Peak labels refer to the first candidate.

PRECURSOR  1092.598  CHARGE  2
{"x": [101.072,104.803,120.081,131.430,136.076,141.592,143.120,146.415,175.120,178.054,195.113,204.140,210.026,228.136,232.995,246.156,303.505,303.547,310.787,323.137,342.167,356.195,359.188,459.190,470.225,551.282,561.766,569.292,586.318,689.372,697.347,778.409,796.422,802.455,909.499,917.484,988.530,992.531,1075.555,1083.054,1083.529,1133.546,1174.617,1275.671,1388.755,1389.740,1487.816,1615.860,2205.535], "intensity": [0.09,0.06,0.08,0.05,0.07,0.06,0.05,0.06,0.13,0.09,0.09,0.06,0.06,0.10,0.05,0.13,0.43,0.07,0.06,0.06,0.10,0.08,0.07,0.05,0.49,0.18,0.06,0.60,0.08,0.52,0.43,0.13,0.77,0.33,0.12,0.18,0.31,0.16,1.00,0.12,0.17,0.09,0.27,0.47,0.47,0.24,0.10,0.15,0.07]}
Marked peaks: 1075.555: y(10) | 796.422: b(7) | 569.292: b(5) | 689.372: y(6) | 470.225: b(4) | 1388.755: y(13) | 1275.671: y(12) | 697.347: b(6) | 802.455: y(7) | 988.530: y(9) | 1174.617: y(11) | 551.282: b(5)-H2O | 917.484: y(8) | 992.531: b(9)-H2O | 1615.860: y(15) | 246.156: y(2) | 175.120: y(1) | 778.409: b(7)-H2O | 909.499: b(8) | 1487.816: y(14) | 342.167: b(3) | 228.136: internal QV | 195.113: b(2)-H2O | 101.072: imm(Q) | 120.081: imm(F) | 356.195: internal QVQ
Candidate: (+42.01)-LGEQVQVLTVSADLPFAQAR 0.75
Measured neutral mass: 2183.181 Da

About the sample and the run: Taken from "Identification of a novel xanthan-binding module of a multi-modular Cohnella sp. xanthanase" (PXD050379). The analysed material came from Cohnella sp. Experimental condition: strain: 56 VKM B-36720; genome: JAZDQE000000000; material: culture supernatant (secretome); extract: in-gel tryptic digest. Peptides were produced with trypsin as the protease. MS instrument: Q Exactive HF | fragmentation: HCD.